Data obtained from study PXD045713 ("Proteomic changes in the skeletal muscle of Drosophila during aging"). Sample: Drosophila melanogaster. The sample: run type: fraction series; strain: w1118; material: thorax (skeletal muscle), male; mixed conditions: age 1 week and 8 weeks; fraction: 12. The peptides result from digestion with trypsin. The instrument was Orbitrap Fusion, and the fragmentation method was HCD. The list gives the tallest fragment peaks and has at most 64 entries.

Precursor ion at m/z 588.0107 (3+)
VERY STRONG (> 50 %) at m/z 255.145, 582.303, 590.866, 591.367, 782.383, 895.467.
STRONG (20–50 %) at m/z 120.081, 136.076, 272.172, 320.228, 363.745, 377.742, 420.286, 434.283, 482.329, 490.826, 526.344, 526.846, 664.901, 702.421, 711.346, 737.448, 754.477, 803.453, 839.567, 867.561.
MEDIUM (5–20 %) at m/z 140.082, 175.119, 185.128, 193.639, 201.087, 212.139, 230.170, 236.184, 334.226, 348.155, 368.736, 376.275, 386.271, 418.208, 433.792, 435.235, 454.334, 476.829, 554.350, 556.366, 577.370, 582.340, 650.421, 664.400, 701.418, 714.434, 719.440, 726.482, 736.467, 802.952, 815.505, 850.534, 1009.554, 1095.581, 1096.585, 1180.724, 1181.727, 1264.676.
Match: (+229.16)-RIPASILAEFYPR
Reliability: 99%
Chemical formula: C80[13C]4H133N20[15N]O20
Mass error: -2.1 ppm
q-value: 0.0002
Protein match: V-type proton ATPase subunit B (Vha55, P31409)
Position in protein: 474-486
Protein's organism: Drosophila melanogaster
Measured neutral mass: 1761.010 Da
What each peak is: 120.081 [imm F], 136.076 [imm Y], 175.119 [y1], 185.128 [internal-LA], 193.639 [b1^2], 201.087 [internal-AE], 230.170 [tag ion], 255.145 [y2-NH3], 272.172 [y2], 334.226 [b4^2], 348.155 [internal-AEF], 368.736 [b5-H2O^2], 377.742 [b5^2], 386.271 [b1], 418.208 [y3-NH3], 434.283 [b6^2], 435.235 [y3], 482.329 [b2-NH3], 490.826 [b7^2], 526.344 [b8^2], 526.846 [b8^2 13C], 582.303 [y4], 582.340 [parent-NH3^3], 590.866 [b9^2], 591.367 [b9^2 13C], 650.421 [b4-NH3], 664.400 [b10^2], 711.346 [y5], 726.482 [a5], 736.467 [b5-H2O], 737.448 [b5-NH3], 754.477 [b5], 782.383 [y6], 839.567 [a6], 850.534 [b6-NH3], 867.561 [b6], 895.467 [y7], 1095.581 [y9], 1096.585 [y9 13C], 1180.724 [b9], 1181.727 [b9 13C]